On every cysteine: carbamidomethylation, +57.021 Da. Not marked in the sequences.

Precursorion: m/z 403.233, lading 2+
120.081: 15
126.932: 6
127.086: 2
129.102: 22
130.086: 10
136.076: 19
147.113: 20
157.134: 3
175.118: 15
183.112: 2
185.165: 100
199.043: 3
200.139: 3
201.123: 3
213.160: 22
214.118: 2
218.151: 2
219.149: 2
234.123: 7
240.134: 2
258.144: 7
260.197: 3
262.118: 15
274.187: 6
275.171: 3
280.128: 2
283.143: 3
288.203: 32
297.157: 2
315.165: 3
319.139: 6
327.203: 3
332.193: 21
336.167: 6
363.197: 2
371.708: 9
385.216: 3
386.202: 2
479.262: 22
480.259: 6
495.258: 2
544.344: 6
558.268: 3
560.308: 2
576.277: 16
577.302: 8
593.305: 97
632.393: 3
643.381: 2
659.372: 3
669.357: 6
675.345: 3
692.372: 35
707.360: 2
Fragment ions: 147.113 y(1), 275.171 y(2), 332.193 y(3), 479.262 y(4), 240.134 y(4)++, 593.305 y(5), 297.157 y(5)++, 692.372 y(6), 213.160 b(2), 327.203 b(3), 129.102 y(1)-H2O, 130.086 y(1)-NH3, 258.144 y(2)-NH3, 315.165 y(3)-NH3, 576.277 y(5)-NH3, 675.345 y(6)-NH3, 185.165 a(2), 214.118 VN internal, 234.123 NF-CO internal, 262.118 NF internal, 319.139 NFG internal, 120.081 imm(F)
Candidates:
* LVNFGQK: 50%
* IVNFGQK: 50%
The I/L forms fit the peaks equally well.
Neutral mass: 804.451 Da

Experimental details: The protein sample was treated with trypsin for digestion. How were the ions fragmented? By HCD.